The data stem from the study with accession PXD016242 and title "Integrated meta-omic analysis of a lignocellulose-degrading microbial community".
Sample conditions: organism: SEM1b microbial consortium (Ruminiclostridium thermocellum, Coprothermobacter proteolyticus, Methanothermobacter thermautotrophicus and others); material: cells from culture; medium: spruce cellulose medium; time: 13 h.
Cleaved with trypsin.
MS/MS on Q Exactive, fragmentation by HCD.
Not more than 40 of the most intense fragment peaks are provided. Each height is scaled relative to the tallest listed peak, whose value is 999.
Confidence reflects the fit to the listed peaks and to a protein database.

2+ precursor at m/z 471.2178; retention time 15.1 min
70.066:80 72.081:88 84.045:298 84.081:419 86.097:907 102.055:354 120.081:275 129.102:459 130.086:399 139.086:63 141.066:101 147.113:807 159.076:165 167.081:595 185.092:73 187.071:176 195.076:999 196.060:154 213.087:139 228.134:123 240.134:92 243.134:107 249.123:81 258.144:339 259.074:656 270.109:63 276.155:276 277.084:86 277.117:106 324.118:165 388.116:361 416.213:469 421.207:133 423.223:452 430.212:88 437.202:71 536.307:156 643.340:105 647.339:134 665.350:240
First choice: EM[+15.9949]ELFEK
How sure: 99%
Other possibilities: nothing close
Share of listed intensity explained: 65%
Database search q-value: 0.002
Source protein: Phosphoglycerate kinase (pgk, B5Y8I0)
Observed mass: 940.421 Da
Stretches of unproven order: E1-M2
Explained peaks:
- 84.045: E-H2O immonium
- 84.081: K-NH3 immonium
- 86.097: L/I immonium
- 102.055: a1
- 120.081: F immonium
- 129.102: y1-H2O
- 130.086: y1-NH3
- 147.113: y1
- 213.087: b2-CH4SO
- 243.134: internal-EL
- 249.123: internal-FE-CO
- 258.144: y2-H2O
- 259.074: b2-H2O
- 276.155: y2
- 277.084: b2
- 277.117: internal-FE
- 388.116: b3-H2O
- 423.223: y3
- 536.307: y4
- 647.339: y5-H2O
- 665.350: y5